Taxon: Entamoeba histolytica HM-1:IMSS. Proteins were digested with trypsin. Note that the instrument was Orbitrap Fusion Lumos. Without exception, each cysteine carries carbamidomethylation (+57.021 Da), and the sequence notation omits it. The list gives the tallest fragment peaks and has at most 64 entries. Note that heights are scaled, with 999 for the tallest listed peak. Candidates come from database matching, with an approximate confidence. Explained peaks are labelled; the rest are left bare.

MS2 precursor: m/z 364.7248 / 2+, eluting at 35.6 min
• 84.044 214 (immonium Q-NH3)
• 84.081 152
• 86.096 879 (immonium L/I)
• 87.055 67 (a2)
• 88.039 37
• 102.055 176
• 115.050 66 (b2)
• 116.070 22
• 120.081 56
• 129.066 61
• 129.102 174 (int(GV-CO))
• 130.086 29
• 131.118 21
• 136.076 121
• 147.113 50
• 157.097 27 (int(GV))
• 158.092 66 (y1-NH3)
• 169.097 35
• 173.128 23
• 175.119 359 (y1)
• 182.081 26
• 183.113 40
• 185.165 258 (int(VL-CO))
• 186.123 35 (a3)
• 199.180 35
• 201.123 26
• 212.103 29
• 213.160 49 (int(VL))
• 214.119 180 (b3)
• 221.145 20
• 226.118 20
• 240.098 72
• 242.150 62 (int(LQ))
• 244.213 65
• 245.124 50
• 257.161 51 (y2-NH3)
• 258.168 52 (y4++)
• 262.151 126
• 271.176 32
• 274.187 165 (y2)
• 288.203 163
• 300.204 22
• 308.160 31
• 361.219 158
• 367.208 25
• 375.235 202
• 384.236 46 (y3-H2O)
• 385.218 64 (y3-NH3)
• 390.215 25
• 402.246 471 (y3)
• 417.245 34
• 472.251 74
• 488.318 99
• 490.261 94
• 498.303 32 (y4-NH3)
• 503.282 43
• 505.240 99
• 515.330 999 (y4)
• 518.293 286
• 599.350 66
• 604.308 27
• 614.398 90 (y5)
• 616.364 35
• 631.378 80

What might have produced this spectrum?
GGVLQVR
Probability correct: 0.98

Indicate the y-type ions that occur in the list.
y1, y2, y3, y4 and y5.

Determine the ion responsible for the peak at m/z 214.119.
Peak m/z 214.119 -> b3: the first 3 residues (GGV), charge 1+.

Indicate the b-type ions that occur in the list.
b2 and b3.

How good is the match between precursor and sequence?
The computed m/z is 364.7243; the error is therefore +1.3 ppm.